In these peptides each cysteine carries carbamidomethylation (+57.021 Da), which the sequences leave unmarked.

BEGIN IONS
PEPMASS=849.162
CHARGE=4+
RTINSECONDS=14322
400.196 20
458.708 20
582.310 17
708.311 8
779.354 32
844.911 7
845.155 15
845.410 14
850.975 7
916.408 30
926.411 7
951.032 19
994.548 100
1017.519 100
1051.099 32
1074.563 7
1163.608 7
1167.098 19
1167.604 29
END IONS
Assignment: ARHEVVATLADIEHSLFDEGSTVHALMCER
Estimated probability: 60%
Alternative assignments: other (40%)
Observed mass: 3392.619 Da
Annotated peaks: 708.311 is y5 | 779.354 is y6 | 916.408 is y7 | 458.708 is y7++ | 926.411 is y16++ | 1163.608 is b11 | 582.310 is b11++ | 844.911 is precursor-NH3++++ | 845.155 is precursor-NH3++++ isotope | 845.410 is precursor-NH3++++ 2nd isotope

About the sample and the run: Organism: Pseudomonas putida KT2440. Sample details: strain: PaW85 (KT2440 isogenic); material: whole cells; genotype: wild type; medium: M9 glucose + casamino acids; time: mid-log phase. Protein digestion was performed with trypsin. The peptides were measured on LTQ Orbitrap XL.